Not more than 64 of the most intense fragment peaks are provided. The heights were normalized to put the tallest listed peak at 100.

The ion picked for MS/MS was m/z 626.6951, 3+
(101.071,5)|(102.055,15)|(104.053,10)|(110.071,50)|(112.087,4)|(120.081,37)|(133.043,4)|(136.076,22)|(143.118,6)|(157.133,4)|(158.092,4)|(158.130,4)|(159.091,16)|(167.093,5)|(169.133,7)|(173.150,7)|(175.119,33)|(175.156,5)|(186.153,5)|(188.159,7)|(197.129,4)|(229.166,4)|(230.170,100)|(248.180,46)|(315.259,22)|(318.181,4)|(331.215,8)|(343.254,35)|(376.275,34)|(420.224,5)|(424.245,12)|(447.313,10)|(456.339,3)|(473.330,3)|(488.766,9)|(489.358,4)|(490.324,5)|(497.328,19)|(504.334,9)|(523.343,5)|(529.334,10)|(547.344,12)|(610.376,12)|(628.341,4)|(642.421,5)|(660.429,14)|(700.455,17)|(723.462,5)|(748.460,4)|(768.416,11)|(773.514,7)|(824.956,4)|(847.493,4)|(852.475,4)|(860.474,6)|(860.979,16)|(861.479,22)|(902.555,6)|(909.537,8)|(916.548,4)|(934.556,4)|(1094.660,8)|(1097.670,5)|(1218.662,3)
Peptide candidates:
  [+229.1629]-IFGLLEEGEK[+229.1629]ER	firm, 99%
PTMs: a TMT 6/10/11-plex tag on the N-terminus and a TMT 6/10/11-plex tag on K10 | Elemental formula: C79[13C]8H142N18[15N]2O25 | Theoretical neutral mass: 1877.0664 Da | Error: -1.6 ppm | Cleavages seen: 9 of 11 | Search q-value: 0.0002 | Neutral mass: 1877.063 Da | Residues whose order the peaks leave open: G8-E9, K10-E11
Peak assignments: 175.119 y1+; 331.215 y3++; 424.245 y5++; 488.766 y6++; 1218.662 y8+; 768.416 y11++; 343.254 b1+; 490.324 b2+; 547.344 b3+; 660.429 b4+; 773.514 b5+; 902.555 b6+; 158.092 y1-NH3+; 529.334 b3-H2O+; 642.421 b4-H2O+; 315.259 a1+; 318.181 FGL internal; 102.055 imm E; 112.087 imm R-NH3; 120.081 imm F; 230.170 intact tag

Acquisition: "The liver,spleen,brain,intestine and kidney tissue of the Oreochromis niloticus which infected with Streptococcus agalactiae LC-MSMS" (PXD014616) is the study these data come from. Sample source (organism): Oreochromis niloticus niloticus. Conditions of this sample: fraction: 10. The protease used was trypsin. Which instrument and fragmentation? Q Exactive and HCD.